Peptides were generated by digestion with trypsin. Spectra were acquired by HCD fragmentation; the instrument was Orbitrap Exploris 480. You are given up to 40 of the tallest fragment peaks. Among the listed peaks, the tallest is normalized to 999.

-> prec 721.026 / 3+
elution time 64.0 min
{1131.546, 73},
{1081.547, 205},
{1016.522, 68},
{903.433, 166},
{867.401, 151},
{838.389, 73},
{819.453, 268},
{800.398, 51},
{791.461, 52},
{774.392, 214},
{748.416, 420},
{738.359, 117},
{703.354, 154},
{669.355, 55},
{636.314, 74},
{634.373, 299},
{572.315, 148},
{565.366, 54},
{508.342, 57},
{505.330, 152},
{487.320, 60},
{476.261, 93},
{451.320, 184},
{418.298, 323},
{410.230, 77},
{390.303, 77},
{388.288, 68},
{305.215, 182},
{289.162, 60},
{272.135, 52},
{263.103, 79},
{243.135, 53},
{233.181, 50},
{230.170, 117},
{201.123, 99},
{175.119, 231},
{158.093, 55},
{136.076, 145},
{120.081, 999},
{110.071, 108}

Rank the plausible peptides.
[TMTpro]-LSENAFDLEAMSM[Oxidation]LNR (90%); or [TMTpro]-LSENAFDLEAM[Oxidation]SMLNR (5%)

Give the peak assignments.
120.08 -> immonium F, 748.42 -> b(4), 418.30 -> b(1), 634.37 -> b(3), 819.45 -> b(5), 175.12 -> y(1), 774.39 -> y(7)-CH4SO, 1081.55 -> b(7), 305.22 -> intact tag, 903.43 -> y(8)-CH4SO, 703.35 -> y(6)-CH4SO, 505.33 -> b(2), 572.32 -> y(5)-CH4SO, 263.10 -> internal FD, 390.30 -> a(1), 636.31 -> y(5), 1131.55 -> y(10)-CH4SO, 838.39 -> y(7), 1016.52 -> y(9)-CH4SO, 487.32 -> b(2)-H2O, 289.16 -> y(2), 158.09 -> y(1)-NH3, 243.14 -> internal LE, 791.46 -> a(5), 272.14 -> y(2)-NH3

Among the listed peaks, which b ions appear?
b1, b2, b3, b4, b5 and b7.

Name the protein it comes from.
Protein SON (SON, P18583), residues 2237 to 2252.

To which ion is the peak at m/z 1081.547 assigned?
The peak at m/z 1081.547 is b(7): the first 7 residues (LSENAFD), charge 1+.